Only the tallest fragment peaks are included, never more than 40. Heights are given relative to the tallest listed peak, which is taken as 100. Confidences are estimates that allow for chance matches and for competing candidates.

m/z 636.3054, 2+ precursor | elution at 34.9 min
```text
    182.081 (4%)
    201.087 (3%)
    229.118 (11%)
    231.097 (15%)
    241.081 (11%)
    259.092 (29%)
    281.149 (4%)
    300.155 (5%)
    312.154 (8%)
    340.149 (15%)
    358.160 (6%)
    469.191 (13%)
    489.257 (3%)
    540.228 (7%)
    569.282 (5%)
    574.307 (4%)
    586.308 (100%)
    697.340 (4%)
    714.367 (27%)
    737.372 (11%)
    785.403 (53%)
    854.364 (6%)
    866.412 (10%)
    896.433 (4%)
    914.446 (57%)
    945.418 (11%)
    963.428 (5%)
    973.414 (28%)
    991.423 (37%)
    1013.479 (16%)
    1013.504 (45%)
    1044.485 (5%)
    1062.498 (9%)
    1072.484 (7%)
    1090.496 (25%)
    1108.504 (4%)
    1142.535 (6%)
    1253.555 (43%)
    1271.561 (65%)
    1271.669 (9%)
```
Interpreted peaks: int EA 201.09, int EV 229.12, a2 231.10, b2-H2O 241.08, b2 259.09, int VEA 300.16, b3-H2O 340.15, b3 358.16, b4-H2O 469.19, y3 489.26, b5-H2O 540.23, y4-NH3 569.28, y4 586.31, y5-NH3 697.34, y5 714.37, y6 785.40, y7-H2O 896.43, y7 914.45
Interpretation: EEVEAQPRQW
Match confidence: 0.99
Modified residues: none | Calculated monoisotopic mass: 1270.5942 Da | Mass error: +1.6 ppm | Backbone bonds with an ion: 6 of 9 | Protein: Voltage-dependent N-type calcium channel subunit alpha-1B (CACNA1B, Q00975) | Residues: 1332-1341 | Observed mass: 1270.596 Da

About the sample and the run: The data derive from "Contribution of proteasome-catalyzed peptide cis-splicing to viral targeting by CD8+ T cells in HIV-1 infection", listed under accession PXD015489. Source species: Homo sapiens. Sample preparation did not include digestion with a protease. The mass spectrometer used for acquisition was Orbitrap Fusion Lumos.